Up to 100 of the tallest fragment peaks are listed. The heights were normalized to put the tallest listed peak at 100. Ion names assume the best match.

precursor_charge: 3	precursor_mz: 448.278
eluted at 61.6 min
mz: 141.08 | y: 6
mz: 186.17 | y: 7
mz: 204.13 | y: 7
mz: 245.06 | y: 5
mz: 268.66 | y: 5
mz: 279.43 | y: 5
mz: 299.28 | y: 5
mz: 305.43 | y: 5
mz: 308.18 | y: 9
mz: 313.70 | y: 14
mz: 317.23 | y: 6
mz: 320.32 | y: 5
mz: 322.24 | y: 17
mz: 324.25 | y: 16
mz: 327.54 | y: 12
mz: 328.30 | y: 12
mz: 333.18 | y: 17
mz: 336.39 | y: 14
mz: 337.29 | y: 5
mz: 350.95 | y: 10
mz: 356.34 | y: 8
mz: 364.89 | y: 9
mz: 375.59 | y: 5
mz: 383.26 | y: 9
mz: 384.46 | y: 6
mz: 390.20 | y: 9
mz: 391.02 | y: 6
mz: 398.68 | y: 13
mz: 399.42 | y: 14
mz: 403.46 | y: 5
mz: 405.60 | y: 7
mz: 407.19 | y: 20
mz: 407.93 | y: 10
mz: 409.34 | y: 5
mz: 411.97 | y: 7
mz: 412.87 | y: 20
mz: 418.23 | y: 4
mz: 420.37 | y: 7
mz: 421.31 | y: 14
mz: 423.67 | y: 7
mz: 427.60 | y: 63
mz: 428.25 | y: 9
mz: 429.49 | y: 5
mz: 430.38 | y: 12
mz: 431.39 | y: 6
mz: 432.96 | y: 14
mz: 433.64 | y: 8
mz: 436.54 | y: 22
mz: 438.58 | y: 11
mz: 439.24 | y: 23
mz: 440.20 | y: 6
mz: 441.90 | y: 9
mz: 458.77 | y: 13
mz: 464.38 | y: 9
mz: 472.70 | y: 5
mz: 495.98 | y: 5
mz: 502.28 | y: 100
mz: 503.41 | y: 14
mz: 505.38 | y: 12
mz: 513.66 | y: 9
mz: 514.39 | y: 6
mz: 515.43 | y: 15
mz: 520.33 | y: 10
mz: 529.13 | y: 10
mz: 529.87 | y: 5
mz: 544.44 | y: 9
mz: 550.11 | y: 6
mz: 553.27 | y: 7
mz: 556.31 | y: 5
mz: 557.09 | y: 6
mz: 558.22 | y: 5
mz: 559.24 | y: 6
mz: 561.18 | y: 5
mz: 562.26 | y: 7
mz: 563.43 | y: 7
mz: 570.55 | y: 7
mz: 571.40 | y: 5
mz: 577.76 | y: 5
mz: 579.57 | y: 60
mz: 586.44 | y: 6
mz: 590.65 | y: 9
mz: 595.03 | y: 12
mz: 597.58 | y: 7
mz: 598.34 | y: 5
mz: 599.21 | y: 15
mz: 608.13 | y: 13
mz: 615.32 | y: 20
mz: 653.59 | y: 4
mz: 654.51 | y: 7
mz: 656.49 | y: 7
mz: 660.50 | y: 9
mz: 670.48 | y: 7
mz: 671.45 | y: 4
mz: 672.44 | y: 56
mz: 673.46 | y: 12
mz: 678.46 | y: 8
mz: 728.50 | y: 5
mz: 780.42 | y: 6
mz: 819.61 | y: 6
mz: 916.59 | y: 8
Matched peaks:
204.13  y2+ +GK
317.23  y3+ +I
502.28  y5+ +GQ
615.32  y6+ +I
308.18  y6++
672.44  y7+ +G
819.61  y8+ +F
916.59  y9+ +P
458.77  y9++
515.43  y10++ +L
579.57  y11++ +K
427.60  b3+ +(+57.02)-KKL
336.39  b5++ +PF
728.50  b6+ +G
364.89  b6++
421.31  b7++ +I
599.21  b11++
428.25  y4-NH3+
409.34  b3-H2O+
503.41  y5+ iso1
673.46  y7+ iso1
Ranking: {"(+57.02)-KKLPFGIGQIGK": "60%", "K(+57.02)KLPFGIGQIGK": "15%", "KK(+57.02)LPFGIGQIGK": "10%"}
The site of the modification is ambiguous.
Source protein: Glycine--tRNA ligase (glyQS, A6QHA8)
Position in protein: 192-203
Species: Staphylococcus aureus

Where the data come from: The sample originates from Staphylococcus aureus subsp. aureus str. Newman. The protein sample was treated with trypsin for digestion. The fragmentation method was CID. Fragments were measured at unit resolution, so match them within 0.5 m/z.